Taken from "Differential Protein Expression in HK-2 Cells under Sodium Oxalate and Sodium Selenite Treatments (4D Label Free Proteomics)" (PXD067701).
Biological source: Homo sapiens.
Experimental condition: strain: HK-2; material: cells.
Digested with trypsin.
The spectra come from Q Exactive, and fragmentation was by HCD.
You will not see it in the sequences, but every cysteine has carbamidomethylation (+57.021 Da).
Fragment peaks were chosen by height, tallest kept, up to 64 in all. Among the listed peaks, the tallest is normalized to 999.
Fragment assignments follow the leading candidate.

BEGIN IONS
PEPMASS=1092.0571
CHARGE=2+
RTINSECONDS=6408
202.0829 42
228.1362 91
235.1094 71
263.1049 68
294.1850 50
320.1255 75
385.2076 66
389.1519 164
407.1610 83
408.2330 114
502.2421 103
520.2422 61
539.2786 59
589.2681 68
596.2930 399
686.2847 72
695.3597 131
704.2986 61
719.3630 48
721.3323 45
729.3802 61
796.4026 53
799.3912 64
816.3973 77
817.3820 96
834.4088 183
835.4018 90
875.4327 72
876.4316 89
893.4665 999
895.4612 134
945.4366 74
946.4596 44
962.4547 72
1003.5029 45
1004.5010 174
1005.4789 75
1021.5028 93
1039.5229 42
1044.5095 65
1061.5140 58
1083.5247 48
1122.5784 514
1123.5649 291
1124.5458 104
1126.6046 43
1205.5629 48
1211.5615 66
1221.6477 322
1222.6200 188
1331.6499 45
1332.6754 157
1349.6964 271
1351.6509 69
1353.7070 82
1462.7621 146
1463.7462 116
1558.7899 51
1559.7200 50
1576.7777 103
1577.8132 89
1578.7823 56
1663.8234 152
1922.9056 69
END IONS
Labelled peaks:
* 202.0829 = SN internal
* 228.1362 = NL internal
* 235.1094 = a2
* 263.1049 = b2
* 294.1850 = y2
* 320.1255 = b3
* 389.1519 = b4-H2O
* 407.1610 = b4
* 408.2330 = y3
* 502.2421 = b5-H2O
* 520.2422 = b5
* 539.2786 = y4
* 589.2681 = b6-H2O
* 596.2930 = y5
* 695.3597 = y6
* 704.2986 = b7-NH3
* 721.3323 = b7
* 796.4026 = y7
* 816.3973 = b8-H2O
* 817.3820 = b8-NH3
* 834.4088 = b8
* 875.4327 = y8-H2O
* 876.4316 = y8-NH3
* 893.4665 = y8
* 945.4366 = b9-NH3
* 962.4547 = b9
* 1003.5029 = y9-H2O
* 1004.5010 = y9-NH3
* 1021.5028 = y9
* 1044.5095 = b10-NH3
* 1061.5140 = b10
* 1083.5247 = prec-NH3^2+
* 1122.5784 = y10
* 1221.6477 = y11
* 1332.6754 = y12-NH3
* 1349.6964 = y12
* 1462.7621 = y13
* 1558.7899 = y14-H2O
* 1663.8234 = y15
Interpretation: DFGSLSNLQVTQPTVGMNFK 0.99
Chemical formula: C96H151N25O31S
Calculated monoisotopic mass: 2182.0729 Da
Precursor error: +12.3 ppm
Cleavages seen: 16 of 19
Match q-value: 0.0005
Cleavage: one end was not made by the enzyme
Residues whose order the peaks leave open: D1-F2, S6-N7, F19-K20